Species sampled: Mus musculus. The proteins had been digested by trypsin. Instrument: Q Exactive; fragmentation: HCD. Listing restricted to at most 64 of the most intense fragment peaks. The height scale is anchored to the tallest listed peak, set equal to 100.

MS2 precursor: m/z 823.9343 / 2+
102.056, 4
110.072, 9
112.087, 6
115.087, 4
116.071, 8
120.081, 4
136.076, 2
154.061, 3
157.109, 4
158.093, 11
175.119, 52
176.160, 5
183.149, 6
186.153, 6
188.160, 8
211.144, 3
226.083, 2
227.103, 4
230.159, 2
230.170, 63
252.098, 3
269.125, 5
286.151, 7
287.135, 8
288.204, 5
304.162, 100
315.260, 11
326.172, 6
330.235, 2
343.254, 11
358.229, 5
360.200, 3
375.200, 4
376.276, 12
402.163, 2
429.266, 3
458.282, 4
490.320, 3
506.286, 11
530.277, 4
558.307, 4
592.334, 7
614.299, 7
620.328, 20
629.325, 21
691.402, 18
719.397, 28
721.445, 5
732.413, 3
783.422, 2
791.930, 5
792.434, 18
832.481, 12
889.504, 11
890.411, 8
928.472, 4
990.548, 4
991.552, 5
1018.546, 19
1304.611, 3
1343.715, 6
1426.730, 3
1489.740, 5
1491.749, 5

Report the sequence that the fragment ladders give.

For the precursor at m/z 823.9343 in charge state 2+, the neutral mass is 1645.854 Da.

y ions: C-terminus first, starting mass water plus a proton (19.018):
y1 175.119: +156.101 = R
y2 304.162: +129.043 = E
y? 629.325: +325.163 = a gap, left open
y? 928.472: +299.147 = a gap that fits L/I + W (order open)
y? 1304.611: +376.139 = a gap, left open
Gap between the last y ion and the whole peptide (MH+): 342.25 = L/I with the terminal +229.16

Start at 1.007 (a proton) and follow the b series from the N-terminus:
b1 343.254: +342.247 = L/I with the terminal +229.16
b2 506.286: +163.032 = M(+31.99)
b3 620.328: +114.042 = N
b4 719.397: +99.069 = V
b5 832.481: +113.084 = L/I
b6 889.504: +57.023 = G
b7 1018.546: +129.042 = E
b? 1343.715: +325.169 = a gap, left open
Remaining mass between the last b ion and MH+ - H2O: 285.14 = a gap that fits E + R, or V + W (order open)

Putting the steps together: (tmt)-LM(diox)NVLGE<gap 325.169>ER. This is not a full sequence. Each L may be isoleucine.

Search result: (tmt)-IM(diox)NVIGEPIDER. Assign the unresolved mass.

- PID: calculated 325.164, observed 325.169
Whole peptide: calculated 1645.855 Da, measured 1645.854.

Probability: 0.90
Peaks accounted for:
- 102.056: imm. E
- 112.087: imm. R-NH3
- 157.109: y1-H2O
- 158.093: y1-NH3
- 175.119: y1
- 183.149: int(PI-CO)
- 211.144: int(PI)
- 227.103: int(EP)
- 230.170: whole tag
- 286.151: y2-H2O
- 287.135: y2-NH3
- 304.162: y2
- 315.260: a1
- 326.172: int(PID)
- 343.254: b1
- 402.163: y3-NH3
- 506.286: b2
- 592.334: a3
- 620.328: b3
- 629.325: y5
- 691.402: a4
- 719.397: b4
- 832.481: b5
- 889.504: b6
- 928.472: y8
- 990.548: a7
- 991.552: a7 13C
- 1018.546: b7
- 1304.611: y11
- 1343.715: b10